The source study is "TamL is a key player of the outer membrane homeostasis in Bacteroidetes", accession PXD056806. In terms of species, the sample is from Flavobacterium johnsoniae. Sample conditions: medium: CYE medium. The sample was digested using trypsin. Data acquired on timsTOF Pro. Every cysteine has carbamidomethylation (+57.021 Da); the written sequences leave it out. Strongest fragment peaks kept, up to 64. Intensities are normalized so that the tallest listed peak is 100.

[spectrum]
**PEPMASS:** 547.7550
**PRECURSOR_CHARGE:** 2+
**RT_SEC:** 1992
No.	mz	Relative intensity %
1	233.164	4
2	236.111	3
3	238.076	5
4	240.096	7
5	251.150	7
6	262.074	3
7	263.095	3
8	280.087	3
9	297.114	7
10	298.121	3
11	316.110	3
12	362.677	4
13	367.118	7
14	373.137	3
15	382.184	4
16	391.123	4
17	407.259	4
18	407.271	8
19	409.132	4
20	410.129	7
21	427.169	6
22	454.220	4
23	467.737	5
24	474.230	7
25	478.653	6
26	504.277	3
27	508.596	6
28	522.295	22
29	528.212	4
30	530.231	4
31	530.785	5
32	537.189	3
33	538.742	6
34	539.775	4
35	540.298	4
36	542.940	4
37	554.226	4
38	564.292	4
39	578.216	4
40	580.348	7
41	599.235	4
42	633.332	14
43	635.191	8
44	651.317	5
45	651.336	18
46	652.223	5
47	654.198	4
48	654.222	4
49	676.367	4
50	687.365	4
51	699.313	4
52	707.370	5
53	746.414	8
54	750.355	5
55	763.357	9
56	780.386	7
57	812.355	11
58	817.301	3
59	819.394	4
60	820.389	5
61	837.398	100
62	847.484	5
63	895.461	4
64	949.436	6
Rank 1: EQGEEDFLK
How sure: 99%
Not ruled out: nothing close
Modified residues: none; Calculated mass: 1093.4928 Da; Explained intensity: 50%; Backbone bonds with an ion: 5 of 8; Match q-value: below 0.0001; Measured neutral mass: 1093.495 Da; Order taken from the database: E1-Q2, F7-K9
Peak labels: b2-H2O = 240.096, b3-H2O = 297.114, y6-NH3²⁺ = 382.184, y3 = 407.271, y8-H2O²⁺ = 474.230, y4-H2O = 504.277, y4 = 522.295, parent-H2O²⁺ = 538.742, y5-H2O = 633.332, y5 = 651.336, y6-NH3 = 763.357, y6 = 780.386, b7-H2O = 817.301, y7-H2O = 819.394, y7-NH3 = 820.389, y7 = 837.398